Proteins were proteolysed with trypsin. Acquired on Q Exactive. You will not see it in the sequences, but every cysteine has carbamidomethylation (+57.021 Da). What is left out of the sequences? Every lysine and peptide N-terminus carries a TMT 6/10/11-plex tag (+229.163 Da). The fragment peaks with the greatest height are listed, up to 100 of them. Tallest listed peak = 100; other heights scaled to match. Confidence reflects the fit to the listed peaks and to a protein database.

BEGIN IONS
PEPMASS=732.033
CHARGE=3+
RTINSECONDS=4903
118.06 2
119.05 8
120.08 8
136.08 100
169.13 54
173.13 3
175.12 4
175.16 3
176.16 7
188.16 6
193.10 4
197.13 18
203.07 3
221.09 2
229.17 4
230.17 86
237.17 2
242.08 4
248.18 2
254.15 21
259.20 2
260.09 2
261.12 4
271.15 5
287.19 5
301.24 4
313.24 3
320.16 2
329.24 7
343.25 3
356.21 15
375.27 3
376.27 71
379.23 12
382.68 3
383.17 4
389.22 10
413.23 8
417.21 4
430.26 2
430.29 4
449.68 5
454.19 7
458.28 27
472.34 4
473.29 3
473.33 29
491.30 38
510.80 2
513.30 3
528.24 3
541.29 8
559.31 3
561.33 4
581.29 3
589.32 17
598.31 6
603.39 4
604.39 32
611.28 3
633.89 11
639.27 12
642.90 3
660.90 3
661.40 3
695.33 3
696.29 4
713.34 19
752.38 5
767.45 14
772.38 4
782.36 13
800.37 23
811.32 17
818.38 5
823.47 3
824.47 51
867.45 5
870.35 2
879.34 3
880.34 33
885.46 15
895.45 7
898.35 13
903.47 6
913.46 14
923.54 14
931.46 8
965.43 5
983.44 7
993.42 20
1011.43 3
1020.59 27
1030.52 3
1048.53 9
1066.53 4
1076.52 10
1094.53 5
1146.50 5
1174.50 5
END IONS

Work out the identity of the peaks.
376.27 (y1) | 491.30 (y2) | 604.39 (y3) | 767.45 (y4) | 824.47 (y5) | 923.54 (y6) | 1020.59 (y7) | 510.80 (y7^2) | 287.19 (b1) | 454.19 (b2) | 639.27 (b4) | 696.29 (b5) | 811.32 (b6) | 898.35 (b7) | 1011.43 (b8) | 1174.50 (b9) | 473.29 (y2-H2O) | 356.21 (b2-H3PO4) | 413.23 (b3-H3PO4) | 541.29 (b4-H3PO4) | 598.31 (b5-H3PO4) | 713.34 (b6-H3PO4) | 800.37 (b7-H3PO4) | 880.34 (b7-H2O) | 913.46 (b8-H3PO4) | 993.42 (b8-H2O) | 1076.52 (b9-H3PO4) | 259.20 (a1) | 611.28 (a4) | 870.35 (a7) | 983.44 (a8) | 1146.50 (a9) | 169.13 (internal-PV-CO) | 193.10 (internal-GY-CO) | 197.13 (internal-PV) | 203.07 (internal-DS) | 221.09 (internal-GY) | 242.08 (internal-GDS-H2O) | 254.15 (internal-PVG) | 260.09 (internal-GDS) | 261.12 (internal-YP) | 320.16 (internal-VGY) | 417.21 (internal-YPVG) | 136.08 (imm(Y)) | 230.17 (intact tag)

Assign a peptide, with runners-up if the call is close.
GS(ph)GQGDSLYPVGYLDK
How sure: 99%

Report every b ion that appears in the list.
b1, b2, b4, b5, b6, b7, b8 and b9.

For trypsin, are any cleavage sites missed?
Zero missed sites.

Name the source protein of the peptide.
ER membrane protein complex subunit 4 (EMC4, Q5J8M3), residues 35 to 50.

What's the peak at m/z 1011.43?
The signal at m/z 1011.43 is annotated b8: the first 8 residues (GSGQGDSL), charge 1+.